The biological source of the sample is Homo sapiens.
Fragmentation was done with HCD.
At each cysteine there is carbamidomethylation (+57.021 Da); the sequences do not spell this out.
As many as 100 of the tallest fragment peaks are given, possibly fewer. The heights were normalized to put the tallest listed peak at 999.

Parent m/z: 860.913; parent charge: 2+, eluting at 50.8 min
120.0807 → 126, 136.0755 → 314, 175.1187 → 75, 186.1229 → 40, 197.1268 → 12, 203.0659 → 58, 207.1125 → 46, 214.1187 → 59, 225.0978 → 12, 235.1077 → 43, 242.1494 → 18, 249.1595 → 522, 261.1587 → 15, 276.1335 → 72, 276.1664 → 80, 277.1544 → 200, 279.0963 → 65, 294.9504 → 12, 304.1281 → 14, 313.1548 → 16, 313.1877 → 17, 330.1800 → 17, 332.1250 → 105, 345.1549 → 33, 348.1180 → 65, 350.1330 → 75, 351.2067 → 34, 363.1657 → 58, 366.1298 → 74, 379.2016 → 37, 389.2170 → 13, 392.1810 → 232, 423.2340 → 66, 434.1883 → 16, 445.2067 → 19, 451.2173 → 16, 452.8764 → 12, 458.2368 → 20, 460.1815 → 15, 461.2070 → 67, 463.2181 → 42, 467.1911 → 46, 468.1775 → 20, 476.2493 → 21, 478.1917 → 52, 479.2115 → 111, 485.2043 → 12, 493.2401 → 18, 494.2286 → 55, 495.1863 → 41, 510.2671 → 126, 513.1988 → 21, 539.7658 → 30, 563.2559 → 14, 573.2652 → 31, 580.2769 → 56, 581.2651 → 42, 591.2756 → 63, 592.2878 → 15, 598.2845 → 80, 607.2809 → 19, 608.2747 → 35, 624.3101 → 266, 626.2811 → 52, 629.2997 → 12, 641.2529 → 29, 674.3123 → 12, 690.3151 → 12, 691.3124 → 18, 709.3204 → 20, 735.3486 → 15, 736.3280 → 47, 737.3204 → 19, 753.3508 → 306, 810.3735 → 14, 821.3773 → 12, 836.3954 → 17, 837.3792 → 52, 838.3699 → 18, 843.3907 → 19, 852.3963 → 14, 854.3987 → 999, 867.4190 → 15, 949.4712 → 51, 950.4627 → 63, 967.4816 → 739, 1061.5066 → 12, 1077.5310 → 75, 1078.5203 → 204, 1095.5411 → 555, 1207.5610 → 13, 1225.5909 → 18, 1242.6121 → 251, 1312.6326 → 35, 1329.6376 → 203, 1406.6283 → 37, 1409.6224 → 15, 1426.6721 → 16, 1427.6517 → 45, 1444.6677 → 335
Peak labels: y1+ +R (175.1187) | y2+ +T (276.1664) | y3+ +F (423.2340) | y4+ +S (510.2671) | y5+ +N (624.3101) | y6+ +E (753.3508) | y7+ +T (854.3987) | y8+ +L (967.4816) | y9+ +Q (1095.5411) | y10+ +F (1242.6121) | y11+ +S (1329.6376) | y12+ +D (1444.6677) | b2+ +LY (277.1544) | b3+ +D (392.1810) | b4+ +S (479.2115) | b5+ +F (626.2811) | b7+ +QL (867.4190) | y4-NH3+ (493.2401) | y5-NH3+ (607.2809) | y7-H2O+ (836.3954) | y7-NH3+ (837.3792) | y8-H2O+ (949.4712) | y9-H2O+ (1077.5310) | y9-NH3+ (1078.5203) | y9-NH3++ (539.7658) | y10-NH3+ (1225.5909) | b4-H2O+ (461.2070) | b5-H2O+ (608.2747) | b6-H2O+ (736.3280) | b8-H2O+ (950.4627) | b12-H2O+ (1427.6517) | a2+ (249.1595) | a4+ (451.2173) | a5+ (598.2845) | p-NH3++ (852.3963) | int DS (203.0659) | int SF-CO (207.1125) | int SF (235.1077) | int QL (242.1494) | int FQ (276.1335) | int YD (279.0963) | int DSF-H2O (332.1250) | int SFQ-H2O (345.1549) | int YDS-H2O (348.1180) | int DSF (350.1330) | int SFQ (363.1657) | int YDS (366.1298) | int FQL (389.2170) | int SFQL (476.2493) | int DSFQ (478.1917) | int YDSF (513.1988) | immonium F (120.0807) | immonium Y (136.0755)
Match: LYDSFQLTENSFTR
Match probability: 0.99
Theoretical neutral mass: 1719.8104 Da
Share of listed intensity explained: 86%
Bonds covered: 12 of 13
Source protein: DNA polymerase subunit gamma-2 (POLG2, Q9UHN1)
Protein positions: 350-363
Protein's organism: Homo sapiens
Neutral mass: 1719.811 Da